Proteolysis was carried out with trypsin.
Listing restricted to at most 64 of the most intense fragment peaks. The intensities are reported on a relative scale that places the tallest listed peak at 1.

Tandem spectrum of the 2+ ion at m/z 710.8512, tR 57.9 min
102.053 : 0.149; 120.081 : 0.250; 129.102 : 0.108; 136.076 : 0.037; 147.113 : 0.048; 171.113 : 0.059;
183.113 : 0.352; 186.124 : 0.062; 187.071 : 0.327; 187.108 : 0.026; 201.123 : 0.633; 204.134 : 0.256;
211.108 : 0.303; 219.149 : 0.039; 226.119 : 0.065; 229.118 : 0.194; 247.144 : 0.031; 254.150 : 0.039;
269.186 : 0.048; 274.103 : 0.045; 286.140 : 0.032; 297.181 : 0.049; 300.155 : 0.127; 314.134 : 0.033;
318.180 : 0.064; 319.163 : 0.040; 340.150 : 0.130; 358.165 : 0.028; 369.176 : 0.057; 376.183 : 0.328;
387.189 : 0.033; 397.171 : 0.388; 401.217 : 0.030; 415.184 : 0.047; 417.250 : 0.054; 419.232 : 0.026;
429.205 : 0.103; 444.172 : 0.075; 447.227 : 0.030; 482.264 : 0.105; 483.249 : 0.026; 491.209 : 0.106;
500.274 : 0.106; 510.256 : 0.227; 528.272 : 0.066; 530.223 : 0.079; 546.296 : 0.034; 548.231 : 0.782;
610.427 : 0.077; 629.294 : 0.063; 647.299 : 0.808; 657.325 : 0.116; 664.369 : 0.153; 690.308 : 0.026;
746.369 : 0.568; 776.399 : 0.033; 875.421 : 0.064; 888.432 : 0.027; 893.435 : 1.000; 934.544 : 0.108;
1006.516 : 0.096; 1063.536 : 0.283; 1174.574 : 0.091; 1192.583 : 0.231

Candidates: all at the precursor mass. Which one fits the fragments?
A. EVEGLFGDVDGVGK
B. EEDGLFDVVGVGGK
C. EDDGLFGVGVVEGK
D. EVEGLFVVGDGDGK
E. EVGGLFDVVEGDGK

Option D, EVEGLFVVGDGDGK. The b and y ion matches total 12 for A, 3 for B, 2 for C, 17 for D and 7 for E.

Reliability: high, 99%
Ions assigned:
mz,ion
893.435,y9+
647.299,y7+
548.231,y6+
201.123,a2+
746.369,y8+
397.171,b4-H2O+
376.183,y4+
187.071,EG internal
211.108,b2-H2O+
1063.536,y11+
204.134,y2+
120.081,Imm-F
1192.583,y12+
510.256,b5-H2O+
229.118,b2+
102.053,a1+
340.150,b3-H2O+
300.155,EGL internal
657.325,b6-H2O+
129.102,y1-H2O+
491.209,y5+
500.274,a5+
1006.516,y10+
1174.574,y12-H2O+
530.223,y6-H2O+
528.272,b5+
318.180,GLF internal
875.421,y9-H2O+
629.294,y7-H2O+
186.124,y2-H2O+
171.113,GL internal
417.250,GLFV internal
147.113,y1+
415.184,b4+
319.163,y3+
219.149,FV-CO internal
387.189,a4+
286.140,VEG internal
247.144,FV internal
447.227,y9++
358.165,b3+
187.108,y2-NH3+